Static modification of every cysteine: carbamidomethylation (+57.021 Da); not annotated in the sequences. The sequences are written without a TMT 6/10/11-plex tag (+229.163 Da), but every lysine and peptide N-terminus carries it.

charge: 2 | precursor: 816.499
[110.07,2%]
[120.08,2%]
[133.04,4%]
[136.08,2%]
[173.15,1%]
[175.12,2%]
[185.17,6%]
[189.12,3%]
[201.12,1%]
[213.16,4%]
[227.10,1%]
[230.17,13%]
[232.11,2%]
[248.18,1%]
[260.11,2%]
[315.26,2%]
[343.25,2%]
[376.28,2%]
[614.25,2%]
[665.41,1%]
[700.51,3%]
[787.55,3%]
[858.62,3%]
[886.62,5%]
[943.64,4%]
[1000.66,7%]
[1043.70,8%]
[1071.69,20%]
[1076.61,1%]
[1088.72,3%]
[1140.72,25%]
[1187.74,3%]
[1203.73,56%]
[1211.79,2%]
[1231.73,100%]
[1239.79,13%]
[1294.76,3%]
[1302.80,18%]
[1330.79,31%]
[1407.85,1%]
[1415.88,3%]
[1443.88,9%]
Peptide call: IKSVGGACVLVA
P(correct): 99%
Modified residues: only the fixed ones
Molecular formula: C67[13C]8H132N16[15N]2O19S
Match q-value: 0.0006
Source protein: Large ribosomal subunit protein uL15 (RPL27A, P46776)
Position in protein: 137-148
Species: Homo sapiens
Observed mass: 1630.983 Da
Order not fixed by the main ion series: V11-A12
Fragment annotation:
[110.07,2%] "?"
[120.08,2%] "?"
[133.04,4%] "C(cam) immonium"
[136.08,2%] "?"
[173.15,1%] "?"
[175.12,2%] "?"
[185.17,6%] "int. VL-CO"
[189.12,3%] "y2"
[201.12,1%] "?"
[213.16,4%] "int. VL"
[227.10,1%] "?"
[230.17,13%] "whole tag"
[232.11,2%] "int. CV-CO"
[248.18,1%] "?"
[260.11,2%] "int. CV"
[315.26,2%] "a1"
[343.25,2%] "b1"
[376.28,2%] "?"
[614.25,2%] "?"
[665.41,1%] "?"
[700.51,3%] "b2"
[787.55,3%] "b3"
[858.62,3%] "a4"
[886.62,5%] "b4"
[943.64,4%] "b5"
[1000.66,7%] "b6"
[1043.70,8%] "a7"
[1071.69,20%] "b7"
[1076.61,1%] "?"
[1088.72,3%] "?"
[1140.72,25%] "?"
[1187.74,3%] "?"
[1203.73,56%] "a8"
[1211.79,2%] "?"
[1231.73,100%] "b8"
[1239.79,13%] "?"
[1294.76,3%] "?"
[1302.80,18%] "a9"
[1330.79,31%] "b9"
[1407.85,1%] "?"
[1415.88,3%] "a10"
[1443.88,9%] "b10"

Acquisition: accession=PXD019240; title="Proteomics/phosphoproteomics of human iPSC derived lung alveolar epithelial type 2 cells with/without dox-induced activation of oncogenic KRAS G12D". Organism of origin: Homo sapiens. The sample: strain: iPSC line with NKX2-1 GFP and SFTPC tdTomato reporters; material: iPSC-derived alveolar epithelial type 2 cells; genotype: doxycycline-inducible KRAS G12D in AAVS1; extract: whole proteome; tmt mix: doxycycline vs vehicle. Digest: trypsin. The instrument in this experiment was Q Exactive HF-X. Peaks come from MaxQuant's processed lists, in which most multiply charged fragments are given as 1+.